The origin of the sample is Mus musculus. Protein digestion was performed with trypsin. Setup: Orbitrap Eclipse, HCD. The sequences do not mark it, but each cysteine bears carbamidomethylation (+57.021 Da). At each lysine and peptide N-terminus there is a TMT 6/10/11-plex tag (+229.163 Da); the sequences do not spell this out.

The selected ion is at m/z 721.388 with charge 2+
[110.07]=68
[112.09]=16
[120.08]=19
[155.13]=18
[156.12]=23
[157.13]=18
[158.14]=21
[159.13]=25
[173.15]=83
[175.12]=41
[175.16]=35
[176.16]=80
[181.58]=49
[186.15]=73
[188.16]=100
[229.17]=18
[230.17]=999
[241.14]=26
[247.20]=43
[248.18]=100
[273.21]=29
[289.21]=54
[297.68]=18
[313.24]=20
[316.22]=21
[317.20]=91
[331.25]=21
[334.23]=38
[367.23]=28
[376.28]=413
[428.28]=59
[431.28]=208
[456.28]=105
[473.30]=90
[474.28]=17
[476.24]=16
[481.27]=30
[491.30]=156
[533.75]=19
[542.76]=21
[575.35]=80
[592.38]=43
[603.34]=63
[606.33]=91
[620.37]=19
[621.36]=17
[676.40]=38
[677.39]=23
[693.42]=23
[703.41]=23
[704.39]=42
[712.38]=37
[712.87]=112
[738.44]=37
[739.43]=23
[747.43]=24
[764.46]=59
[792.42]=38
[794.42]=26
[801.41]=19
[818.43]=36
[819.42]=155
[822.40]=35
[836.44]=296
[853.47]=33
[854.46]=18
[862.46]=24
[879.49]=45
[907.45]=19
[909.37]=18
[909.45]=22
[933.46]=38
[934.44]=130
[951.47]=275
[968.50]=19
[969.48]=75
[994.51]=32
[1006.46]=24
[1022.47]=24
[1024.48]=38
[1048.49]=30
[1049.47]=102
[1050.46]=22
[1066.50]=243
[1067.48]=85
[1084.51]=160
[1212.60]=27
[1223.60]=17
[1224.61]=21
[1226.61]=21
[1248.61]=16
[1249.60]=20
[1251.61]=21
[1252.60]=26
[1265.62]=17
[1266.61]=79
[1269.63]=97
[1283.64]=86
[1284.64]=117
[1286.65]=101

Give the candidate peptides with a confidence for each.
- SRFTDDDK (99%)

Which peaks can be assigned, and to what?
112.09 Imm-R-NH3; 120.08 Imm-F; 230.17 whole tag; 289.21 a1; 317.20 b1; 376.28 y1; 456.28 b2-NH3; 473.30 b2; 476.24 b6^2; 491.30 y2; 533.75 b7^2; 592.38 a3; 603.34 b3-NH3; 606.33 y3; 620.37 b3; 703.41 b4-H2O; 704.39 b4-NH3; 712.38 precursor-H2O^2; 712.87 precursor-NH3^2; 818.43 b5-H2O; 819.42 b5-NH3; 822.40 y5; 836.44 b5; 933.46 b6-H2O; 934.44 b6-NH3; 951.47 b6; 969.48 y6; 1048.49 b7-H2O; 1049.47 b7-NH3; 1066.50 b7

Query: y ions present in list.
y1, y2, y3, y5 and y6.

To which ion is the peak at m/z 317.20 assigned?
m/z 317.20 corresponds to b1, i.e. the first residue (S), charge 1+.

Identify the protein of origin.
Rho GDP-dissociation inhibitor 1 (Arhgdia, Q99PT1), residues 179 to 186.